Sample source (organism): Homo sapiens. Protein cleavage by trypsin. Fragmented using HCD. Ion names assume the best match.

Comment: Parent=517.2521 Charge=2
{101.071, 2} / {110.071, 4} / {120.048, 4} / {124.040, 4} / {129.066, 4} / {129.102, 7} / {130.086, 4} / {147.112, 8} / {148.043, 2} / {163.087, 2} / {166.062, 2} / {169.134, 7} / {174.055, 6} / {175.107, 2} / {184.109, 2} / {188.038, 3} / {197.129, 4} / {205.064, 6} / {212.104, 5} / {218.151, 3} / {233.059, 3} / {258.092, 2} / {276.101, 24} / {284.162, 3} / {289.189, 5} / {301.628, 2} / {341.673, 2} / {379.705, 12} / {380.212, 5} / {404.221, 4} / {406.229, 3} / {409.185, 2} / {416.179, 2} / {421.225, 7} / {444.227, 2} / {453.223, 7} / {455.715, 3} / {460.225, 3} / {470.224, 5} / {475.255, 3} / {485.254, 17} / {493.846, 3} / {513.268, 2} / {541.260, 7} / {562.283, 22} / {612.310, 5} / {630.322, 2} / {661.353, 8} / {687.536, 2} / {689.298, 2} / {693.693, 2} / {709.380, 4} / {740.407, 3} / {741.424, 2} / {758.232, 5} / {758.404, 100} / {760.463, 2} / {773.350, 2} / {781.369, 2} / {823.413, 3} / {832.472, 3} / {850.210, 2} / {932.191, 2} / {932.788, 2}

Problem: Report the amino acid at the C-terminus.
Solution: K = lysine.

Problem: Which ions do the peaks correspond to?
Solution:
| m/z | ion |
|---|---|
| 101.071 | a2 |
| 129.066 | b2 |
| 129.102 | y1-H2O |
| 130.086 | y1-NH3 |
| 147.112 | y1 |
| 169.134 | internal-PV-CO |
| 197.129 | internal-PV |
| 205.064 | internal-GM[+15.9949] |
| 212.104 | b3-CH4SO |
| 218.151 | y2 |
| 258.092 | b3-H2O |
| 276.101 | b3 |
| 284.162 | internal-PVS |
| 289.189 | y3 |
| 379.705 | y8^2 |
| 404.221 | y4 |
| 421.225 | y9-CH4SO^2 |
| 453.223 | y9^2 |
| 470.224 | internal-PVSAD |
| 475.255 | y5 |
| 485.254 | precursor-CH4SO^2 |
| 541.260 | internal-PVSADA |
| 562.283 | y6 |
| 661.353 | y7 |
| 758.404 | y8 |

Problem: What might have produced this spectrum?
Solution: AGM[+15.9949]PVSADAAK
How sure: near certain, 99%
Lower-ranked matches: none close

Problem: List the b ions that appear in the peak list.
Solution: b2 and b3.

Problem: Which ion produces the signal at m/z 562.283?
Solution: The ion at m/z 562.283 is y6, corresponding to the last 6 residues (SADAAK), charge 1+.

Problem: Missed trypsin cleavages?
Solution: Zero missed sites.

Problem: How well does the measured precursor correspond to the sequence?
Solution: The calculated m/z is 517.2528, so the error is -1.3 ppm.